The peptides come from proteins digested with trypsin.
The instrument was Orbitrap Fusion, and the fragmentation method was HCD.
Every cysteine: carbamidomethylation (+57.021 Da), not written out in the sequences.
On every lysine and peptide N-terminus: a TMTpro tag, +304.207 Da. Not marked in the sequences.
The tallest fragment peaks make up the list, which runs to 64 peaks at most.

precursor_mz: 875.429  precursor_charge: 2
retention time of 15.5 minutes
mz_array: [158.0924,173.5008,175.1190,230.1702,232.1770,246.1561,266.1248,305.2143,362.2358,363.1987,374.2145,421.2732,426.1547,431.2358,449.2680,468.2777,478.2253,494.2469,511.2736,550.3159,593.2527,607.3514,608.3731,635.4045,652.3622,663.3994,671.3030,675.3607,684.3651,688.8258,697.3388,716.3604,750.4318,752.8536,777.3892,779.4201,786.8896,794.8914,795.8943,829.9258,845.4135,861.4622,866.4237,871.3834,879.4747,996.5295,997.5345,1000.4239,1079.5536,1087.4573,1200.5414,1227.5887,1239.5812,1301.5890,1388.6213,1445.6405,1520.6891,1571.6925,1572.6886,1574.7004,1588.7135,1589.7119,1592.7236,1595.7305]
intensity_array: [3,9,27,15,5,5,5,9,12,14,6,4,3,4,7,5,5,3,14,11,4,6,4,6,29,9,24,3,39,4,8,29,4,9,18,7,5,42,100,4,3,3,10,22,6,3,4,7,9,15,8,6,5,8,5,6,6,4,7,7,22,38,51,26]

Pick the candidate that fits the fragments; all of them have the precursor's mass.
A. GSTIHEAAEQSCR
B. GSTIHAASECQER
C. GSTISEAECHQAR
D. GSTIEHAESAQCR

C. Per candidate, the matched b and y ions number 9 for A, 9 for B, 21 for C and 9 for D.

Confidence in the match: 0.99
Peak assignments:
  175.1190 y1
  246.1561 y2
  374.2145 y3
  511.2736 y4
  671.3030 y5
  871.3834 y7
  1000.4239 y8
  1087.4573 y9
  1200.5414 y10
  1301.5890 y11
  1388.6213 y12
  362.2358 b1
  449.2680 b2
  550.3159 b3
  663.3994 b4
  750.4318 b5
  879.4747 b6
  1079.5536 b8
  1239.5812 b9
  688.8258 b10(2+)
  752.8536 b11(2+)
  158.0924 y1-17
  494.2469 y4-17
  861.4622 b6-18
  421.2732 a2
  635.4045 a4
  866.4237 precursor-18(2+)
  426.1547 int. CHQ
  305.2143 whole tag